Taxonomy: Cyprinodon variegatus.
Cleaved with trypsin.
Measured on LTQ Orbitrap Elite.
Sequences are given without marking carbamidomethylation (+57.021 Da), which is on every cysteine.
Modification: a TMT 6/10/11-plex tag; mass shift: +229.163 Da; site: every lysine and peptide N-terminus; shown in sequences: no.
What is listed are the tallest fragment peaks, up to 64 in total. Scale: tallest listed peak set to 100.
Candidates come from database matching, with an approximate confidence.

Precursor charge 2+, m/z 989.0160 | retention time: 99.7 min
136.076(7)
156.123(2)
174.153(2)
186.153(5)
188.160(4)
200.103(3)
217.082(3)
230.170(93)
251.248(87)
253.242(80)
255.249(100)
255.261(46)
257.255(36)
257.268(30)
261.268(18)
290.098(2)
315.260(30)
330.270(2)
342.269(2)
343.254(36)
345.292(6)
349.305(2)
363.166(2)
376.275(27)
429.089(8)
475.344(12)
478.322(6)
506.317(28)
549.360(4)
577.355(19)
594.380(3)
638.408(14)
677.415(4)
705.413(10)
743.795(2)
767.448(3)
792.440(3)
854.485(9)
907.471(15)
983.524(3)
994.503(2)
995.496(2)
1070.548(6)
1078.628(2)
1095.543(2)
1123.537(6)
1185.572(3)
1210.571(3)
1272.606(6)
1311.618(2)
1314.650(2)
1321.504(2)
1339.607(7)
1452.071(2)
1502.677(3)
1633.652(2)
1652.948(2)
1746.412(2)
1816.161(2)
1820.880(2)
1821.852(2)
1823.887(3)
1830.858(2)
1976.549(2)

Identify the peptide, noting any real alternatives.
IYAQSDSESEYVK (confidence 99%)

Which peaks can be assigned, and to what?
mz,ion
136.076,imm Y
230.170,cleaved tag
290.098,SDS internal
315.260,a1
343.254,b1
363.166,YAQ internal
376.275,y1
475.344,y2
478.322,a2
506.317,b2
549.360,a3
577.355,b3
638.408,y3
677.415,a4
705.413,b4
767.448,y4
792.440,b5
854.485,y5
907.471,b6
983.524,y6
994.503,b7
1070.548,y7
1123.537,b8
1185.572,y8
1210.571,b9
1272.606,y9
1311.618,a10
1339.607,b10
1502.677,b11

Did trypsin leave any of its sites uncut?
The peptide contains none.

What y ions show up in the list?
y1, y2, y3, y4, y5, y6, y7, y8 and y9.